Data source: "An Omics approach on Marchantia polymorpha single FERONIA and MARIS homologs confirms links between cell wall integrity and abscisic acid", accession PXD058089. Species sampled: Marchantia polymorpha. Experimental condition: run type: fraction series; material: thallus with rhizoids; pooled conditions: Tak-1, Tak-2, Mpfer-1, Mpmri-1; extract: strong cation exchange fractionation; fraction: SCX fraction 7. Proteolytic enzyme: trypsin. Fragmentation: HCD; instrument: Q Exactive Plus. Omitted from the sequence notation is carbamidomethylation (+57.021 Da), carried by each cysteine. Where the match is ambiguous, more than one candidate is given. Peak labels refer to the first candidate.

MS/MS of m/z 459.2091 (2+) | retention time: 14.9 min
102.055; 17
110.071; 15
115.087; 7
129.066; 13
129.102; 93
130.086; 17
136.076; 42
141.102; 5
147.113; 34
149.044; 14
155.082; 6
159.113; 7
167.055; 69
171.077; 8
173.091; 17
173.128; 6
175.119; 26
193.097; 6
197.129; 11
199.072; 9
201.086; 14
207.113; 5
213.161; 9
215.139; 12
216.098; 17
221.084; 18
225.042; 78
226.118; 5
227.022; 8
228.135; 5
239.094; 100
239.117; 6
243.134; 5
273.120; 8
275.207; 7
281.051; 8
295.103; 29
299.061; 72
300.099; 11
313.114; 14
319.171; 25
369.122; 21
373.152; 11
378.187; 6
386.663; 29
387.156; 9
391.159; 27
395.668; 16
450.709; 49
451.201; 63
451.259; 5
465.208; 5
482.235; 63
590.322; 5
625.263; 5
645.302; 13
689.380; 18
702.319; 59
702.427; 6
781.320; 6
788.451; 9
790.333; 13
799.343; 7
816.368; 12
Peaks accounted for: {"y4+": 482.235, "y6+": 702.319, "immonium Y": 136.076, "y1+": 175.119, "y3+": 319.171, "b2+": 216.098, "y5+": 645.302, "y7+": 816.368, "b2-NH3+": 199.072, "b3+": 273.120, "y7-NH3+": 799.343, "y4-NH3+": 465.208}
Peptide matches:
#1 TNGYYGSR: near certain, 99%
Mods: none; Share of listed intensity explained: 21%; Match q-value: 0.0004; Measured neutral mass: 916.404 Da